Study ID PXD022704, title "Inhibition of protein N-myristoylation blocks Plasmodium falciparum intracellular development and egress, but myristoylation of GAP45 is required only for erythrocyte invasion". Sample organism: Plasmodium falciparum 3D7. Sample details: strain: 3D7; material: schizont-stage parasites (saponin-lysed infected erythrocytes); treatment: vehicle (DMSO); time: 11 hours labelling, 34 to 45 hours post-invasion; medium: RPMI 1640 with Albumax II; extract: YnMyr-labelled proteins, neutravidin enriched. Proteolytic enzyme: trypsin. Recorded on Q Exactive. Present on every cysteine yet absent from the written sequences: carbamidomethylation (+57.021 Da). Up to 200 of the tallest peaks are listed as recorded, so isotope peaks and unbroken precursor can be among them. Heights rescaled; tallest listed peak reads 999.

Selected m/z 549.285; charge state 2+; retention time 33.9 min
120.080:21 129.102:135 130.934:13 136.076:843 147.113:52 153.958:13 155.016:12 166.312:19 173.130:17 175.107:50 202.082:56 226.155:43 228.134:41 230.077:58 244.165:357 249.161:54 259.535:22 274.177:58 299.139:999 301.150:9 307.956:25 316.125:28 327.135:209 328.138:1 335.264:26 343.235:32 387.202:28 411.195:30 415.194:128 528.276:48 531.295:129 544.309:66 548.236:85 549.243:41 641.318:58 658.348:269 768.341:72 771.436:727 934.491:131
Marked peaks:
- y1, 147.113
- y2, 244.165
- y3, 343.235
- y5, 544.309
- y6, 658.348
- y7, 771.436
- y8, 934.491
- b2, 327.135
- y1-18, 129.102
- y2-18, 226.155
- y6-17, 641.318
- a2, 299.139
- int. NS, 202.082
- int. IN, 228.134
- int. SNV, 301.150
- int. NSN, 316.125
- int. NSNV, 415.194
- imm(Y), 136.076
- b2 M+1, 328.138
Rank 1: YYINSNVPK
Probability correct: 99%
Modifications: none
Formula: C51H76N12O15
Bonds covered: 7 of 8
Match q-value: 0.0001
Protein: Uncharacterized protein (PF3D7_1458300, Q8IKP8)
Species: Plasmodium falciparum
Neutral mass: 1096.555 Da
Residues whose order the peaks leave open: S5-N6